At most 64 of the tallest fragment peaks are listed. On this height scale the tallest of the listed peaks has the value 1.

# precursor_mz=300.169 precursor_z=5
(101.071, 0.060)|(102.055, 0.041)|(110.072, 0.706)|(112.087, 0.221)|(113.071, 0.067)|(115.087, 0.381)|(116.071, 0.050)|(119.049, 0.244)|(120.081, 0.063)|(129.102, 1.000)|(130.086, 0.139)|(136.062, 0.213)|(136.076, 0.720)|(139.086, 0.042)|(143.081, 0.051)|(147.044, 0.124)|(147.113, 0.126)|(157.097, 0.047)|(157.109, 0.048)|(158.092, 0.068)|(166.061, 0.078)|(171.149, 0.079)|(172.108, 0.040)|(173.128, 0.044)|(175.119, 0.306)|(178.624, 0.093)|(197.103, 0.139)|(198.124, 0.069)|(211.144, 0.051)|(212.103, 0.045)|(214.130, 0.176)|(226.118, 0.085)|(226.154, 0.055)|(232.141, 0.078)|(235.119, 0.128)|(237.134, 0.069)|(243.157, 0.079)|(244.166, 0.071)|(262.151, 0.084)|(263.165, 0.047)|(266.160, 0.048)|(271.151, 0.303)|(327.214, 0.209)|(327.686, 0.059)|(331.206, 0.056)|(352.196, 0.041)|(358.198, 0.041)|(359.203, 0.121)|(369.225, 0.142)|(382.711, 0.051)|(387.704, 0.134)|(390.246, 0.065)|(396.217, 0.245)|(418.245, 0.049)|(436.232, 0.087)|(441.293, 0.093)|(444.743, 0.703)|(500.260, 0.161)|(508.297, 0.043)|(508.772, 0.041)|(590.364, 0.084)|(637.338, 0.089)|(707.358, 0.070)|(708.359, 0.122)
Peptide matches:
#1 GGRLPQPHERPPR, 99%
Mods: none
Elemental formula: C64H105N25O17
Theoretical neutral mass: 1495.8120 Da
Cleavages seen: 8 of 12
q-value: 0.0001
From protein: Translation machinery-associated protein 20 (NCU08678, Q7S8V7)
Measured neutral mass: 1495.809 Da
Labelled peaks: 101.071 -> imm Q; 102.055 -> imm E; 110.072 -> imm H; 112.087 -> imm R-NH3; 157.109 -> y1-H2O; 158.092 -> y1-NH3; 175.119 -> y1; 232.141 -> b5-H2O++; 243.157 -> a3; 263.165 -> y4++; 271.151 -> b3; 327.214 -> GRL internal; 327.686 -> y5++; 352.196 -> y3-NH3; 369.225 -> y3; 387.704 -> y6-NH3++; 396.217 -> y6++; 436.232 -> y7-NH3++; 444.743 -> y7++; 500.260 -> y8-NH3++; 508.297 -> y4-NH3; 508.772 -> y8++; 637.338 -> y5-NH3

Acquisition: The sample was sourced from Neurospora crassa. The sample: strain: FGSC 2489; genotype: wild type; medium: Vogel's salts, pre-grown on 2% sucrose; treatment: glucomannodextrins; dose: 2 mM; time: 2 minute. Proteins were subjected to digestion with trypsin. Mass spectrometer used: Q Exactive.